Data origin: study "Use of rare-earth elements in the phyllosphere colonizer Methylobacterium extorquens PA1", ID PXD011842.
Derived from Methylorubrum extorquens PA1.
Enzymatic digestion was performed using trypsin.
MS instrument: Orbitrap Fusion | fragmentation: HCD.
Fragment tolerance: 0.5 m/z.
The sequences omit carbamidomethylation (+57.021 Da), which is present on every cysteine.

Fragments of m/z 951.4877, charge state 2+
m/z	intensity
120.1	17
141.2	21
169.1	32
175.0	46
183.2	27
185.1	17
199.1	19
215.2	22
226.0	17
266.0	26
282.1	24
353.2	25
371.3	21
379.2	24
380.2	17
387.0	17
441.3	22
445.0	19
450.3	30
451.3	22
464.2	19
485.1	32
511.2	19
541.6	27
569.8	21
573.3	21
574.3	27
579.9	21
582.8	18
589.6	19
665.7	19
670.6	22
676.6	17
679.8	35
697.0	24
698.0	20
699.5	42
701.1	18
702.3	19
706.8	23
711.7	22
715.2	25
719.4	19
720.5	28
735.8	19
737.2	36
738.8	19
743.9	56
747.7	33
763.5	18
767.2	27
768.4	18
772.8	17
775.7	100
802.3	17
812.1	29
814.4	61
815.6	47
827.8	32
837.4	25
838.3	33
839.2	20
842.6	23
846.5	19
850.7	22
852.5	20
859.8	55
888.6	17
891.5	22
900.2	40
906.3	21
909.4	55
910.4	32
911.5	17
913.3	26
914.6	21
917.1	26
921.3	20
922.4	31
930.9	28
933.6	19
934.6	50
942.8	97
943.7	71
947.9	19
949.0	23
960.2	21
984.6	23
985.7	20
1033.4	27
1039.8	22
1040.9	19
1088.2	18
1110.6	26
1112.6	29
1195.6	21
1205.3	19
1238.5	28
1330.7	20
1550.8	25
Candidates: {"ALPAPITETVASATEGAM[Oxidation]R": "almost certain"}
Precursor error: +2.3 ppm | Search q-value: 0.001 | Measured neutral mass: 1900.961 Da
Ions assigned:
775.7: y15++
942.8: prec-H2O++
909.4: y9
859.8: y17++
175.0: y1
838.3: y8
910.4: y9 isotope
450.3: b5 or y4
1238.5: y12
353.2: b4
282.1: b3
839.2: y8 isotope
185.1: b2